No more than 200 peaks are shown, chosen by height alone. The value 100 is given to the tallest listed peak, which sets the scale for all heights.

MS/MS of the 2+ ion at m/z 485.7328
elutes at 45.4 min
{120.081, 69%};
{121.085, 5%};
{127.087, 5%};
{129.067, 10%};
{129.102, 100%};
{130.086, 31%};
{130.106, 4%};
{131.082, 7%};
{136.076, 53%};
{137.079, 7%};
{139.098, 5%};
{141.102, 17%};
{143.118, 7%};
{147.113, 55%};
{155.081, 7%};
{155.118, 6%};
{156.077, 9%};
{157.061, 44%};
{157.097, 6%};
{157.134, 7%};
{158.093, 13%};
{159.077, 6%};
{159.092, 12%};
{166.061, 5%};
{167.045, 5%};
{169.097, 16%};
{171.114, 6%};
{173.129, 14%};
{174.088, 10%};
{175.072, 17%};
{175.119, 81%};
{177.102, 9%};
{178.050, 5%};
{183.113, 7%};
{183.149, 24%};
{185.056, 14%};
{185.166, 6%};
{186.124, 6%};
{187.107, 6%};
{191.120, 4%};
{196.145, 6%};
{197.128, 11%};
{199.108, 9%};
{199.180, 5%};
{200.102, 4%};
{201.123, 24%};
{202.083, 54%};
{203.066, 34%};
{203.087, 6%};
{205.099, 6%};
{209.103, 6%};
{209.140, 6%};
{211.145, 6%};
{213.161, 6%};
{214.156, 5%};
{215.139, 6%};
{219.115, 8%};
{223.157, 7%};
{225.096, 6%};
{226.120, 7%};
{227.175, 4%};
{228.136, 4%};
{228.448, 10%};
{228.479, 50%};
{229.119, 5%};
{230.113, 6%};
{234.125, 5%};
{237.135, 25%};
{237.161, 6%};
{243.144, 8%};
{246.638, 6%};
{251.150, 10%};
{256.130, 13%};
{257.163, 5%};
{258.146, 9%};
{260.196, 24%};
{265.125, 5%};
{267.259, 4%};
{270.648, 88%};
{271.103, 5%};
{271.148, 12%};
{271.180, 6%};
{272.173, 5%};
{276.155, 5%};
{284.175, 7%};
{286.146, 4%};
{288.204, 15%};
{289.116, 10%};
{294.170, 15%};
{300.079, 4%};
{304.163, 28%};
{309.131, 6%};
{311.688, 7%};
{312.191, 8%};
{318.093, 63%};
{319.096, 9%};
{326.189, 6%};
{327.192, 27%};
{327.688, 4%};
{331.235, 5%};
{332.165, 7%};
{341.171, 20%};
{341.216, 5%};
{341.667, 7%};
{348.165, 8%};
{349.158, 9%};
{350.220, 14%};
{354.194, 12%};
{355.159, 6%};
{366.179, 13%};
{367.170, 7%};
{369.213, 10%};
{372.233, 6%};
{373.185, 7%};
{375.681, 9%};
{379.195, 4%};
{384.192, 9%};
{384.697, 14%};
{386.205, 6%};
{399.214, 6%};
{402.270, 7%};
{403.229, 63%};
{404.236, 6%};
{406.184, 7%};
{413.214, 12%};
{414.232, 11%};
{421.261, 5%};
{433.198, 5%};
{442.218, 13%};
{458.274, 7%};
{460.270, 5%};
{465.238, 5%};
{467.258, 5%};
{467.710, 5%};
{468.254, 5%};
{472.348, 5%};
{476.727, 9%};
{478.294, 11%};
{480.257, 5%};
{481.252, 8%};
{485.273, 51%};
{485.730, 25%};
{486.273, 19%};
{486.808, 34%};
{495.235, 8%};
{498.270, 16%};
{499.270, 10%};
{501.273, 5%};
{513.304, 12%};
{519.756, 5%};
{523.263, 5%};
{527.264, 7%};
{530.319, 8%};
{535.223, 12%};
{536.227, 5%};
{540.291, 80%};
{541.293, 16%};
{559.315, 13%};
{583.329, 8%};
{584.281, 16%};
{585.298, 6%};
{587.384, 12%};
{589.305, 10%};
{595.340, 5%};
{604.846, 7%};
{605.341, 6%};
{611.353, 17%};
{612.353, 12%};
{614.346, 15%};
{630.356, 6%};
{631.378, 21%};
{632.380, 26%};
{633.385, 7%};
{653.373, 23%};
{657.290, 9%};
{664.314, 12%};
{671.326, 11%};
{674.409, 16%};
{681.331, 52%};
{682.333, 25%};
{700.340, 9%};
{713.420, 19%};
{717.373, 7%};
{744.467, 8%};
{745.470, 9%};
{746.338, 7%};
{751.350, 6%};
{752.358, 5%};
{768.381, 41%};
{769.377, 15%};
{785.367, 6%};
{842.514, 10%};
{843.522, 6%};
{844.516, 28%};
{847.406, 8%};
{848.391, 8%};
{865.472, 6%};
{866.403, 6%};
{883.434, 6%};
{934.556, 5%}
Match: SDDLHVER
ID confidence: secure, 99%
PTMs: none; Molecular formula: C39H63N13O16; Mass error: -0.5 ppm; Bond coverage: 7 of 7; Residues the ladder does not order: none
Peak annotations:
y1-NH3+: 158.093
a2+: 175.072
y1+: 175.119
b2-H2O+: 185.056
b2+: 203.066
y4++: 270.648
y4++ iso1: 271.148
y2-H2O+: 286.146
b3-H2O+: 300.079
y2+: 304.163
b3+: 318.093
b3+ iso1: 319.096
y5++: 327.192
int LHV: 350.220
int DLH: 366.179
y6++: 384.697
y3-NH3+: 386.205
y3+: 403.229
y7++: 442.218
precursor-H2O++: 476.727
precursor++: 485.730
y4-NH3+: 523.263
y4+: 540.291
y4+ iso1: 541.293
y5+: 653.373
y7-NH3+: 866.403
y7+: 883.434

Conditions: The sample comes from Homo sapiens. Nuclear extracts (5 mg) immunoprecipitated with mNeonGreen-Trap magnetic agarose beads, on-bead trypsin/LysC digestion, C18 StageTip desalting; label-free nanoLC-MS/MS on Orbitrap Exploris 480. Sample details: strain: HEK-293T; material: nuclear extract; extract: mNeonGreen-Trap immunoprecipitation. Protein cleavage by trypsin. Measured on Orbitrap Exploris 480 (HCD).